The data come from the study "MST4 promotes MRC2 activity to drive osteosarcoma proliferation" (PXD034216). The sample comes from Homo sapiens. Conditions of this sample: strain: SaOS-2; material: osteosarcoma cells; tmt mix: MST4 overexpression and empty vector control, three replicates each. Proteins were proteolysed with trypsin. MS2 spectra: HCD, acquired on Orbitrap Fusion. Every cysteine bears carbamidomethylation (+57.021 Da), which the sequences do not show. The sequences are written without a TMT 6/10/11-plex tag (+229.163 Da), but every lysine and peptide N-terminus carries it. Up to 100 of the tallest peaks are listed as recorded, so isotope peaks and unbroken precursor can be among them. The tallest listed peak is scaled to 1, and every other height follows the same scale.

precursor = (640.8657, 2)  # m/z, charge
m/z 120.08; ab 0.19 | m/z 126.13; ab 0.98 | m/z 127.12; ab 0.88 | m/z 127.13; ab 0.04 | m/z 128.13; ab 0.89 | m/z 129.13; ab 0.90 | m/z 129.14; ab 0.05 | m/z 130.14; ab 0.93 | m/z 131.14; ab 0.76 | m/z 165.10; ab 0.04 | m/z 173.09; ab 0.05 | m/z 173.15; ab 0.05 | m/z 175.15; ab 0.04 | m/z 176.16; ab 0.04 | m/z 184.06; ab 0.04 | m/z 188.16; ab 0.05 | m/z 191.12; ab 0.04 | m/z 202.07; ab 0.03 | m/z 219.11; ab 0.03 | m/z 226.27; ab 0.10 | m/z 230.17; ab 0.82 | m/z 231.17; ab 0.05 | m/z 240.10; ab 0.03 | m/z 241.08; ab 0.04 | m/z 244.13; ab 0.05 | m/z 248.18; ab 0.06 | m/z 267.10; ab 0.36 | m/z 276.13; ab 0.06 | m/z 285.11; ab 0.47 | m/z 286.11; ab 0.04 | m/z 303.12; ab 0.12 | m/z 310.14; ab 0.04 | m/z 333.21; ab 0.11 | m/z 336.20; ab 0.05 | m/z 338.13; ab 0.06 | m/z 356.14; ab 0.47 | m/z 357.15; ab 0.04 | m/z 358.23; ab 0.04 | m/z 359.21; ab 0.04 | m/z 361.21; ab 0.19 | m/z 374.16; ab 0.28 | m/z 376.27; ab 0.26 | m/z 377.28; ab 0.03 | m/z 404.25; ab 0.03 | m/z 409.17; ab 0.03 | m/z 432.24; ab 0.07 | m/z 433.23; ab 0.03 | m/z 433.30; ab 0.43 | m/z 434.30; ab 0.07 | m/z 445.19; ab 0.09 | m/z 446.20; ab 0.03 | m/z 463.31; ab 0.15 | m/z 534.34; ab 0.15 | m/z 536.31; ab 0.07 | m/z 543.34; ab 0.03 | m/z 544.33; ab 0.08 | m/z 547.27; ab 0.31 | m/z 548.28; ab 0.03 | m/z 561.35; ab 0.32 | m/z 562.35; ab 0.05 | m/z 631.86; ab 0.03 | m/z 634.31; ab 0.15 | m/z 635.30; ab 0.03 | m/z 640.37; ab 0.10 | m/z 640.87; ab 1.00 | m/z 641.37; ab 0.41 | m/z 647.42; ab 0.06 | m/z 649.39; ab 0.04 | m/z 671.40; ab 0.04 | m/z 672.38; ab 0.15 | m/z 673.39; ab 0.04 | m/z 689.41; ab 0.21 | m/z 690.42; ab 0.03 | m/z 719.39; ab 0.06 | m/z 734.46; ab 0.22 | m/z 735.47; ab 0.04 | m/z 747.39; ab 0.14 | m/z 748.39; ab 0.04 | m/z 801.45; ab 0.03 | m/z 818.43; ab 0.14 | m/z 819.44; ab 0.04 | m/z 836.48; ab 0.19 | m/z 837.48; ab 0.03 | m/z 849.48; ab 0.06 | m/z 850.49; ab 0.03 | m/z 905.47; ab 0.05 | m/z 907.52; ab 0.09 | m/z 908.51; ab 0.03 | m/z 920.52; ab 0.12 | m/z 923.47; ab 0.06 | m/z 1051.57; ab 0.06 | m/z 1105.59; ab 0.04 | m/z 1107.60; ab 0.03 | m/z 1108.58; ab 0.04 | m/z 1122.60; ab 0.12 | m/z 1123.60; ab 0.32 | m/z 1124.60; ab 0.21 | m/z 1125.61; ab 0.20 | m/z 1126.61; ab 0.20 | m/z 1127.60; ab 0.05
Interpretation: MADSLASK (very strong)
Modifications: only the fixed ones; Formula: C49[13C]8H99N11[15N]2O17S; Intensity explained: 61%; Cleavages seen: 7 of 7; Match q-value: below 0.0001; Protein match: BET1-like protein (BET1L, Q9NYM9); Species: Homo sapiens; Measured neutral mass: 1279.717 Da; Residues whose order the peaks leave open: none
What each peak is: reporter ion at 126.13, reporter ion at 127.12, reporter ion at 127.13, reporter ion at 128.13, reporter ion at 129.13, reporter ion at 129.14, reporter ion at 130.14, reporter ion at 131.14, intact tag at 230.17, intact tag isotope at 231.17, a1 at 333.21, b1 at 361.21, y1 at 376.27, y1 isotope at 377.28, a2 at 404.25, y2 at 463.31, y3 at 534.34, b3 at 547.27, b3 isotope at 548.28, precursor-H2O++ at 631.86, b4 at 634.31, b4 isotope at 635.30, precursor++ at 640.87, precursor++ isotope at 641.37, y4 at 647.42, a5 at 719.39, y5 at 734.46, y5 isotope at 735.47, b5 at 747.39, b5 isotope at 748.39, b6 at 818.43, y6 at 849.48, y6 isotope at 850.49, b7 at 905.47, y7 at 920.52